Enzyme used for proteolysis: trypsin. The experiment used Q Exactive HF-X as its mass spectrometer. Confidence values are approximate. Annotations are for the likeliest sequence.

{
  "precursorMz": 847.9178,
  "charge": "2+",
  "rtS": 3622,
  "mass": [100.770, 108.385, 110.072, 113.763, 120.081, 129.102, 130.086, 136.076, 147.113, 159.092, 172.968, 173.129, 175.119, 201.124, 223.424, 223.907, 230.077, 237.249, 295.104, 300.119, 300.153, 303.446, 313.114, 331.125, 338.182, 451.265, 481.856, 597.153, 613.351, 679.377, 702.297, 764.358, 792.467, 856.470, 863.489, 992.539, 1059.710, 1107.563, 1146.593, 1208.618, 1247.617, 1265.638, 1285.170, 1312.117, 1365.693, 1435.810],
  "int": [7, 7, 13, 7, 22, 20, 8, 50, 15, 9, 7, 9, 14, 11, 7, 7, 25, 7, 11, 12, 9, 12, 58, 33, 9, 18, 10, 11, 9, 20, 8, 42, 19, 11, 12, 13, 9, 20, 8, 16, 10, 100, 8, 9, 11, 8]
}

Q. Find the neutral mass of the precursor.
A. Result 1693.821 Da; calc: (m/z − 1.00728) × 2.

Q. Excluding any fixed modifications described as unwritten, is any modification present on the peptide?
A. None.

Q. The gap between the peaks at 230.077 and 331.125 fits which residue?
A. Observed 101.048, residue mass 101.048, matched to threonine (T).

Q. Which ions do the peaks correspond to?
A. 175.12 [y_1 +R]; 338.18 [y_2 +Y]; 451.27 [y_3 +I]; 679.38 [y_5 +LD]; 792.47 [y_6 +L]; 992.54 [y_8 +EA]; 1107.56 [y_9 +D]; 1208.62 [y_10 +T]; 1265.64 [y_11 +G]; 230.08 [b_2 +DN]; 331.13 [b_3 +T]; 1247.62 [y_11-H2O]; 313.11 [b_3-H2O]; 173.13 [TV-CO internal]; 201.12 [TV internal]; 136.08 [Y immonium]

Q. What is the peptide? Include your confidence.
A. DNTVGTDEALLDIYR (0.99)